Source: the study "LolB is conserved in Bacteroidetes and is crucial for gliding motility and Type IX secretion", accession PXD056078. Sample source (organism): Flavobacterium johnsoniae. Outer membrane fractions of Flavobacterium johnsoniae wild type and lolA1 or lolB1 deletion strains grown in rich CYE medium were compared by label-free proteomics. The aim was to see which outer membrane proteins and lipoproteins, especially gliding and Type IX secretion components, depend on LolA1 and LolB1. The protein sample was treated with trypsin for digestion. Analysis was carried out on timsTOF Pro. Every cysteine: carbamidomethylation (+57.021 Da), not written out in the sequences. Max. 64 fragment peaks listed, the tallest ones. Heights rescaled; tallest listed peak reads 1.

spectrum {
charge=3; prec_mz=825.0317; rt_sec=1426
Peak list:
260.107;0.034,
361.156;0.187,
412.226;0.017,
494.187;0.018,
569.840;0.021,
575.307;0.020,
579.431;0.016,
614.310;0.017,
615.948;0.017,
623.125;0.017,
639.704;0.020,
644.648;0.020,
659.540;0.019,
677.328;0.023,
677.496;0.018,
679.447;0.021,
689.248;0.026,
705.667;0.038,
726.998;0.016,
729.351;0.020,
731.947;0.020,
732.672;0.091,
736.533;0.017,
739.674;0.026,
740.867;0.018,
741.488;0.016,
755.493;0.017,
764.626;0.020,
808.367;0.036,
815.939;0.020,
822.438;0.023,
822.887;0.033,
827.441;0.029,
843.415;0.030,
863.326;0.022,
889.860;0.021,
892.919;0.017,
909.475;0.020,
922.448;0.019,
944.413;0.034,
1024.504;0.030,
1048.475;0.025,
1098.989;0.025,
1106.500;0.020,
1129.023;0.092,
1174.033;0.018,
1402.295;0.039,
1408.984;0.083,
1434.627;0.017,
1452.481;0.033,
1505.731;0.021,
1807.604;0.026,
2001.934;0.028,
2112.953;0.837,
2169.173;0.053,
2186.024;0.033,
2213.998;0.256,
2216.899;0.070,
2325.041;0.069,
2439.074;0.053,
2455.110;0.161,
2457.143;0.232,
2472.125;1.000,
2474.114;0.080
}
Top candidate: MQTPQENASGYDQNSPINHVDK (65%)
Precursor neutral mass: 2472.073 Da
Explained peaks:
mz,ion
2112.953,y19
2213.998,y20
361.156,b3
2325.041,y21-NH3
944.413,y17²⁺
260.107,b2
822.887,y15²⁺
1048.475,y19-NH3²⁺
1098.989,y20-NH3²⁺
822.438,y7
1106.500,b20²⁺
909.475,y8